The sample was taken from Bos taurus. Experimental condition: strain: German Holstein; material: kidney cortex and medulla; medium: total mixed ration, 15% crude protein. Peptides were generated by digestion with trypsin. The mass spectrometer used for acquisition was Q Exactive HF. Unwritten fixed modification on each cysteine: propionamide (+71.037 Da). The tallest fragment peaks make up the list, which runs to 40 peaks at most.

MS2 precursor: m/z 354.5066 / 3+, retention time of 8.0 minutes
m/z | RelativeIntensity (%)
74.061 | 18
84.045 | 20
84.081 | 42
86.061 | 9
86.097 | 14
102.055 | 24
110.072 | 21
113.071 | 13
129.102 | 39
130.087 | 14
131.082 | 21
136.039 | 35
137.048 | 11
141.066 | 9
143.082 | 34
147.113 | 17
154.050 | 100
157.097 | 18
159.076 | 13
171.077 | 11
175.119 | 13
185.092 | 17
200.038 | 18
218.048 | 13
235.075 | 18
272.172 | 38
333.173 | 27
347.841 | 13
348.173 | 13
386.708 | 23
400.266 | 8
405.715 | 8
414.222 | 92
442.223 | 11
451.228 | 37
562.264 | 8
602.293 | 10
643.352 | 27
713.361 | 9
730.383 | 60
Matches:
1. SM(ox)PSNERPK 99%
Error: +0.8 ppm
Explained intensity: 45%
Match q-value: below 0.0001
From protein: Lectin, mannose binding 1 (LMAN1, F1ME46)
Location: 515-523
Protein's organism: Bos taurus
Order not shown by the fragments: S1-M2, N5-E6, R7-P8
Ions assigned:
147.113	y1
74.061	y1^2
400.266	y3
643.352	y5
730.383	y6
414.222	y7^2
235.075	b2
129.102	y1-18
130.087	y1-17
713.361	y6-17
171.077	b2-64
333.173	precursor-64^3
84.045	imm. E-18
84.081	imm. K-17
102.055	imm. E